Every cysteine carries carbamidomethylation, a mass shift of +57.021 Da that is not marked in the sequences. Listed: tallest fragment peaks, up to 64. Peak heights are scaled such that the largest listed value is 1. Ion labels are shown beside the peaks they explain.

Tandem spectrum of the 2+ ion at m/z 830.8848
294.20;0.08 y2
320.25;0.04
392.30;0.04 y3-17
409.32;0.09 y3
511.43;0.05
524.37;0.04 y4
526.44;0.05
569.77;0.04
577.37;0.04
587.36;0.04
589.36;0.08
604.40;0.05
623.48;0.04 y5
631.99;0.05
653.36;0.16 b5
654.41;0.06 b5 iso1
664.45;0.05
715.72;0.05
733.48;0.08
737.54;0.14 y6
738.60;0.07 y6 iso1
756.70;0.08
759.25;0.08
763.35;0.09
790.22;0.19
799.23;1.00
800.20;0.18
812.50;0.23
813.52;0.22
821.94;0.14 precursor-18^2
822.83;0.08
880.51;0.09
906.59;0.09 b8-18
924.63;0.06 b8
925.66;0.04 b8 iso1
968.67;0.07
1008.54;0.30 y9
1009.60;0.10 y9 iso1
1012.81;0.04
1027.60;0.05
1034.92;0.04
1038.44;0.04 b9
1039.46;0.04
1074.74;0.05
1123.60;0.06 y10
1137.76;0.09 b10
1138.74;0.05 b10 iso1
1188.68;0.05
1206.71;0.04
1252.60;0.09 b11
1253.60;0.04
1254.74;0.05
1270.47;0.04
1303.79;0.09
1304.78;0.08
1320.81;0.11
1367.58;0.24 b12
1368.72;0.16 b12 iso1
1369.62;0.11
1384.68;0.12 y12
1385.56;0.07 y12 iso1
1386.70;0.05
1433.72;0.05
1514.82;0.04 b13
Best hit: [+26.0157]-HINM[+15.9949]DGTINVDDFK
Probability: 85%
Calculated monoisotopic mass: 1659.7563 Da
Intensity explained: 38%
Cleavages seen: 9 of 13
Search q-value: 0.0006
Source protein: U5 small nuclear ribonucleoprotein 200 kDa helicase (SNRNP200, O75643)
Species: Homo sapiens
Stretches of unproven order: H1-I2, N3-M4, G6-I8

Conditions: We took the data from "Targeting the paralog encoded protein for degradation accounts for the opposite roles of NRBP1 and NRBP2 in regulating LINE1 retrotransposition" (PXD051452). Origin (species): Homo sapiens. Experimental condition: strain: MCF-7; material: cells; extract: immunoprecipitate, in-gel trypsin digest. Peptides were generated by digestion with trypsin. Expect fragment mass errors of up to 0.5 m/z.